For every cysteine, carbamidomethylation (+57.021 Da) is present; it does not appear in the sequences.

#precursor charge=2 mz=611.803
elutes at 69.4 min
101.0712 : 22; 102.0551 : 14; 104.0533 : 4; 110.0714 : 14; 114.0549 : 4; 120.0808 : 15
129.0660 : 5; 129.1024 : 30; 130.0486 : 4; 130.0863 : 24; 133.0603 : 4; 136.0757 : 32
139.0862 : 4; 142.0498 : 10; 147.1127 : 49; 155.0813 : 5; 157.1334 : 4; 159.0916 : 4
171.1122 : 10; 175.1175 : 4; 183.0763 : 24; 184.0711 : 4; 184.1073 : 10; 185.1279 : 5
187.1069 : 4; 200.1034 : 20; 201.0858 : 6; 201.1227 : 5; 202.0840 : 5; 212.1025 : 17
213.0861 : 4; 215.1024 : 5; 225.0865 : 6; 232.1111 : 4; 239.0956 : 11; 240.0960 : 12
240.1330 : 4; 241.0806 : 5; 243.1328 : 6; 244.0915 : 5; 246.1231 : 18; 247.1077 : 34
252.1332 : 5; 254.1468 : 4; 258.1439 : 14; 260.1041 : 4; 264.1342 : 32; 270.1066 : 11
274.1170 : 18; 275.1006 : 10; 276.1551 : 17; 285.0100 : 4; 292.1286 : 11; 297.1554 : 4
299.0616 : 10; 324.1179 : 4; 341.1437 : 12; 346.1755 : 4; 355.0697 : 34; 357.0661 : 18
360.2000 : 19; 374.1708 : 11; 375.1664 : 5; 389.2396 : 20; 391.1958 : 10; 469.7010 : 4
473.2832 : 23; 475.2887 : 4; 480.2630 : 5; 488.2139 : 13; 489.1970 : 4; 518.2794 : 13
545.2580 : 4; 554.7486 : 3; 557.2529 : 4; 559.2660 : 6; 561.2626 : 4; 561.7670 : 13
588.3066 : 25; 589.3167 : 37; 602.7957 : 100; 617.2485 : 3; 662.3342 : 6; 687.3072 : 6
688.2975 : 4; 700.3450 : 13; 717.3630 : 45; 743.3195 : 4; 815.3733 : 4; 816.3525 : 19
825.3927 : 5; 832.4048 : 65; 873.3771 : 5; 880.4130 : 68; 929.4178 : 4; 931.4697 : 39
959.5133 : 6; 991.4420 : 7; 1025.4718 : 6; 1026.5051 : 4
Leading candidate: QYVDQAELEK
Estimated confidence: 99%
Could also be: -
PTMs: none
Molecular formula: C53H83N13O20
Theoretical neutral mass: 1221.5877 Da
Share of listed intensity explained: 53%
Bonds covered: 7 of 9
Protein match: Hydroxymethylglutaryl-CoA synthase, cytoplasmic (HMGCS1, Q01581)
Position in protein: 29-38
Neutral mass: 1221.591 Da
Order not fixed by the main ion series: Q1-Y2, D4-Q5
Peak assignments:
602.7957 → precursor-H2O^2
832.4048 → y7
147.1127 → y1
931.4697 → y8
589.3167 → y5
264.1342 → a2
136.0757 → imm(Y)
129.1024 → y1-H2O
183.0763 → internal AE-H2O
130.0863 → y1-NH3
101.0712 → a1
200.1034 → internal QA
389.2396 → y3
816.3525 → b7-H2O
274.1170 → b2-H2O
276.1551 → y2
258.1439 → y2-H2O
102.0551 → imm(E)
700.3450 → y6-NH3
518.2794 → y4
488.2139 → b4-H2O
374.1708 → b3-NH3
292.1286 → b2
391.1958 → b3
275.1006 → b2-NH3
687.3072 → b6-H2O
243.1328 → internal EL
201.0858 → internal AE
215.1024 → internal VD
244.0915 → internal DQ
815.3733 → y7-NH3
489.1970 → b4-NH3
688.2975 → b6-NH3
187.1069 → internal VD-CO
617.2485 → b5-NH3

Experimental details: Source species: Homo sapiens. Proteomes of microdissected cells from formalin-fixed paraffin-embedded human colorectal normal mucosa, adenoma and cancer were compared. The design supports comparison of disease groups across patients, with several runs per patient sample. Recorded for this sample: material: colorectal tissue, microdissected cells (FFPE); clinical group: cancer. The experiment used HCD for fragmentation.